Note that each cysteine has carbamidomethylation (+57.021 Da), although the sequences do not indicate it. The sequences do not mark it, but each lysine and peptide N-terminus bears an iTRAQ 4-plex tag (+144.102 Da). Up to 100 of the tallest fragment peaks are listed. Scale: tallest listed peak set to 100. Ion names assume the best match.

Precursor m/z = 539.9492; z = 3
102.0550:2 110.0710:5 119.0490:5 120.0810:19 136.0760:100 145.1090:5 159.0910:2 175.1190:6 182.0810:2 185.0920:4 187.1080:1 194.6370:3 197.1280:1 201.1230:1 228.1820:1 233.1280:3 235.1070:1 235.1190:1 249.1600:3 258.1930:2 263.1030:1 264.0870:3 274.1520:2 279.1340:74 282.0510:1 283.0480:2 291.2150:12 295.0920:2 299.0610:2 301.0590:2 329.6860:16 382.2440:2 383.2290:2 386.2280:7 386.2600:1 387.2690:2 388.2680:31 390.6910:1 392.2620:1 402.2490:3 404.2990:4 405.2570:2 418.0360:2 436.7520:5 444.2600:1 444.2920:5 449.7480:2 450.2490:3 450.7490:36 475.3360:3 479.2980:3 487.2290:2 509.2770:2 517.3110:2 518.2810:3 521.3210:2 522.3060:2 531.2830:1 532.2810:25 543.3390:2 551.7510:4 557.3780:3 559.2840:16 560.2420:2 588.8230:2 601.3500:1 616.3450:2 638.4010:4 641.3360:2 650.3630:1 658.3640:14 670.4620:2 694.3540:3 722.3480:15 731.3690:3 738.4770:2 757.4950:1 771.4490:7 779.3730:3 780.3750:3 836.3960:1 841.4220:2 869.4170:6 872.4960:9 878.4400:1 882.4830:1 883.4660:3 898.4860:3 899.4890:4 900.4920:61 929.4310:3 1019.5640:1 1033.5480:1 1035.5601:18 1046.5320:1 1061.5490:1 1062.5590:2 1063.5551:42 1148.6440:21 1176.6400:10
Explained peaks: 182.0810 y1 +Y, 279.1340 y2 +P, 543.3390 b3 +RLE, 658.3640 b4 +D, 329.6860 b4^2+, 771.4490 b5 +L, 386.2280 b5^2+, 900.4920 b6 +E, 450.7490 b6^2+, 1063.5551 b7 +Y, 532.2810 b7^2+, 1176.6400 b8 +L, 588.8230 b8^2+, 641.3360 b4-NH3, 882.4830 b6-H2O, 883.4660 b6-NH3, 1046.5320 b7-NH3, 872.4960 a6, 1035.5601 a7, 1148.6440 a8, 102.0550 imm E, 136.0760 imm Y, 145.1090 whole tag
Match: RLEDLEYLYPY (99%)
Modified residues: only the fixed ones
Elemental formula: C74[13C]3H112N15[15N]O22
Monoisotopic mass: 1616.8208 Da
Mass error: +3.1 ppm
Intensity explained: 63%
Observed mass: 1616.826 Da
Stretches of unproven order: R1-E3

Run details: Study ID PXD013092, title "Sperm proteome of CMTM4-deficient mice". Organism: Mus musculus. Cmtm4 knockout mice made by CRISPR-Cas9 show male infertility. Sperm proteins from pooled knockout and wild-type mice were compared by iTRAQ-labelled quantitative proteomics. Proteolysis: trypsin. Acquisition was done on Q Exactive.